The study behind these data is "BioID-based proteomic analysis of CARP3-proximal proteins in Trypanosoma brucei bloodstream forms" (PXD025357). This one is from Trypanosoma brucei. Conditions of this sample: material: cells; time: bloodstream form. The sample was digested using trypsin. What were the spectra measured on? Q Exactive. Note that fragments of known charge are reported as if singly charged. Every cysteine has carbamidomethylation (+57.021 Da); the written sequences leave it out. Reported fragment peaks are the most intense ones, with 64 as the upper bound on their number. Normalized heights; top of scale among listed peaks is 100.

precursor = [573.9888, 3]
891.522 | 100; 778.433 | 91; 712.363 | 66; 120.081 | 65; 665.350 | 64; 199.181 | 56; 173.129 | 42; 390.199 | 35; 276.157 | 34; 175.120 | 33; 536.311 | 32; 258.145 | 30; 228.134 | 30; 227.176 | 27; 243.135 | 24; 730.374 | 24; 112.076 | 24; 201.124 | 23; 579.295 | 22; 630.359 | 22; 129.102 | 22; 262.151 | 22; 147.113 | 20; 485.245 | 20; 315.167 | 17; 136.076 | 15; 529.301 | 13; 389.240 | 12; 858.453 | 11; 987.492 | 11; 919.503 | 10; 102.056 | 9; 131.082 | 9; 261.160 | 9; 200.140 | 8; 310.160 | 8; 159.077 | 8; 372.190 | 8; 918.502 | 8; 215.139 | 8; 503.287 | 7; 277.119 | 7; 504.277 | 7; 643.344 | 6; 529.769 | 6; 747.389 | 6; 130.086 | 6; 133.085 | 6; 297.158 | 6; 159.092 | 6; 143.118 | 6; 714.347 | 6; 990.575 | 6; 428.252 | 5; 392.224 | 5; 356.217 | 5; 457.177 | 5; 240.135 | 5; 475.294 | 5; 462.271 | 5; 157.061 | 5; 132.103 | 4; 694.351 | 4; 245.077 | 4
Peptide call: [Formyl]-AKSLTNSVLIEFLEK
Certainty: 0.55
Other possibilities: AK[Formyl]SLTNSVLIEFLEK (0.15); AKS[Formyl]LTNSVLIEFLEK (0.15)
Localization is not certain.
Organism: Trypanosoma brucei
Measured neutral mass: 1718.945 Da
Labelled peaks (best match):
891.522 | 100 (y(7)); 778.433 | 91 (y(6)); 712.363 | 66 (b(7)-H2O); 120.081 | 65 (immonium F); 665.350 | 64 (y(5)); 199.181 | 56 (int LI-CO); 173.129 | 42 (int SL-CO); 390.199 | 35 (n/a); 276.157 | 34 (y(2)); 175.120 | 33 (n/a); 536.311 | 32 (y(4)); 258.145 | 30 (y(2)-H2O); 228.134 | 30 (b(2)); 227.176 | 27 (int LI); 243.135 | 24 (int IE); 730.374 | 24 (b(7)); 112.076 | 24 (n/a); 201.124 | 23 (int SL); 579.295 | 22 (n/a); 630.359 | 22 (n/a); 129.102 | 22 (y(1)-H2O); 262.151 | 22 (n/a); 147.113 | 20 (y(1)); 485.245 | 20 (n/a); 315.167 | 17 (b(3)); 136.076 | 15 (n/a); 529.301 | 13 (b(5)); 389.240 | 12 (y(3)); 858.453 | 11 (n/a); 987.492 | 11 (n/a); 919.503 | 10 (n/a); 102.056 | 9 (immonium E); 131.082 | 9 (n/a); 261.160 | 9 (int FL); 200.140 | 8 (a(2)); 310.160 | 8 (n/a); 159.077 | 8 (n/a); 372.190 | 8 (n/a); 918.502 | 8 (n/a); 215.139 | 8 (int LT); 503.287 | 7 (int LIEF); 277.119 | 7 (int EF); 504.277 | 7 (n/a); 643.344 | 6 (b(6)); 529.769 | 6 (n/a); 747.389 | 6 (n/a); 130.086 | 6 (y(1)-NH3); 133.085 | 6 (n/a); 297.158 | 6 (b(3)-H2O); 159.092 | 6 (n/a); 143.118 | 6 (n/a); 714.347 | 6 (n/a); 990.575 | 6 (y(8)); 428.252 | 5 (b(4)); 392.224 | 5 (n/a); 356.217 | 5 (int LIE); 457.177 | 5 (n/a); 240.135 | 5 (n/a); 475.294 | 5 (n/a); 462.271 | 5 (n/a); 157.061 | 5 (n/a); 132.103 | 4 (n/a); 694.351 | 4 (n/a); 245.077 | 4 (n/a)